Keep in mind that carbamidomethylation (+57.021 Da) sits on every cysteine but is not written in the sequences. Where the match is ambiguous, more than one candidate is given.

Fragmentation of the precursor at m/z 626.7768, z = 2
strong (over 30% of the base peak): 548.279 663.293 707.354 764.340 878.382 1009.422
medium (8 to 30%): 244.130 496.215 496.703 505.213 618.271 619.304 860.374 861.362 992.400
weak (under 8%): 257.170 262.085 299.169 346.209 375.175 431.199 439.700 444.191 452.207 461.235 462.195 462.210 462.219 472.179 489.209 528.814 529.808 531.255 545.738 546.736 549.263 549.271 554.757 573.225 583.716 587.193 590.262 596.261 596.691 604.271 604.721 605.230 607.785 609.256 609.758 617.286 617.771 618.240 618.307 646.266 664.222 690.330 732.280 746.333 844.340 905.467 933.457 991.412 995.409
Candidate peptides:
* SGVMNTDSDAQK, firm
Modified residues: none | Monoisotopic mass: 1251.5401 Da | Mass error: -0.9 ppm | Matched intensity: 66% | Observed mass: 1251.539 Da | Order not fixed by the main ion series: S1-G2, D7-S8, A10-K12
Ion assignments:
244.13	b3
346.21	y3
375.18	b4
439.70	y8^2
461.24	y4
472.18	b5-NH3
489.21	b5
496.22	y9-H2O^2
496.70	y9-NH3^2
505.21	y9^2
545.74	y10-H2O^2
554.76	y10^2
573.23	b6-NH3
590.26	b6
617.77	precursor-H2O^2
618.27	precursor-NH3^2
646.27	y6-NH3
663.29	y6
746.33	y7-H2O
764.34	y7
860.37	y8-H2O
861.36	y8-NH3
878.38	y8
991.41	y9-H2O
992.40	y9-NH3
1009.42	y9

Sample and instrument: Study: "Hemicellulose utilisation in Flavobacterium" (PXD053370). The specimen is from Flavobacterium sp. F52. Cultures harvested at mid-late growth, lysed by boiling in LDS buffer, single SDS-PAGE gel band excised, reduced/alkylated, trypsin digested; nanoLC-ESI-MS/MS on Orbitrap Fusion, 60 min gradient, 25 cm column; MaxQuant LFQ. Sample conditions: strain: DSM2064 (UW101); material: whole cells; medium: minimal A medium with glucose. Proteins were proteolysed with trypsin. MS used: Orbitrap Fusion.